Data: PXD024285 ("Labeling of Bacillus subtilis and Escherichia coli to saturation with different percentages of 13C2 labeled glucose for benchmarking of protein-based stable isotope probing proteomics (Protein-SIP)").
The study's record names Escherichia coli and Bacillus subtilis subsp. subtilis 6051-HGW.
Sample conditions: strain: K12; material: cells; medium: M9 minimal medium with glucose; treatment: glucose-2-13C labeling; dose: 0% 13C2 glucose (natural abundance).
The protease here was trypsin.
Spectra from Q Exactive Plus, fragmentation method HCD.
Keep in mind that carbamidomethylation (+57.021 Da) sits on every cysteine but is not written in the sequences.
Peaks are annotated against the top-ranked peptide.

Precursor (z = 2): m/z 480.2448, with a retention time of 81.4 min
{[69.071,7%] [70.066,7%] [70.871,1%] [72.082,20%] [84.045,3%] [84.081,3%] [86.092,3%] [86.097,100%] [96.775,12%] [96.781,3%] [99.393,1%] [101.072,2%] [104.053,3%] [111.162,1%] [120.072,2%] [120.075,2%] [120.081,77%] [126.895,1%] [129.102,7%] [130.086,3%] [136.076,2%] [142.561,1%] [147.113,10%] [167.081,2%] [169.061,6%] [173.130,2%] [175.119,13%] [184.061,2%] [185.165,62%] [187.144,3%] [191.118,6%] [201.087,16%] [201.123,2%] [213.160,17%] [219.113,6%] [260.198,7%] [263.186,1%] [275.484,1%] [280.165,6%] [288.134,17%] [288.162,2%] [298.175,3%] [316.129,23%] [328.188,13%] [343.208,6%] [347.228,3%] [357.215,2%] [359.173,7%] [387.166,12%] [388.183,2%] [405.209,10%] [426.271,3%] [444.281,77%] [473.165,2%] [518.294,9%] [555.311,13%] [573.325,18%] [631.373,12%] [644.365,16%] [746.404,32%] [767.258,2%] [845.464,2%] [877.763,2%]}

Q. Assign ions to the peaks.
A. 70.07 = imm(P) | 84.05 = a1 | 84.08 = imm(K-17) | 86.10 = imm(L/I) | 101.07 = imm(Q) | 120.08 = imm(F) | 129.10 = y1-18 | 130.09 = y1-17 | 147.11 = y1 | 169.06 = b2 | 173.13 = int. SL-28 | 191.12 = int. FA-28 | 201.09 = int. AE | 201.12 = int. SL | 219.11 = int. FA | 260.20 = y2 | 280.17 = int. PSL-18 | 288.13 = a3 | 298.18 = int. PSL | 316.13 = b3 | 347.23 = y3 | 359.17 = a4 | 387.17 = b4 | 426.27 = y4-18 | 444.28 = y4 | 555.31 = y5-18 | 573.33 = y5 | 644.37 = y6

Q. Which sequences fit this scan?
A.
  [Gln->pyro-Glu]-QGFAEPSLK [almost certain]
Probably co-isolated: IVDLLTER [z=2] - 175.12 = y1 | 213.16 = b2 | 328.19 = b3 | 405.21 = y3 | 518.29 = y4 | 631.37 = y5 | 746.40 = y6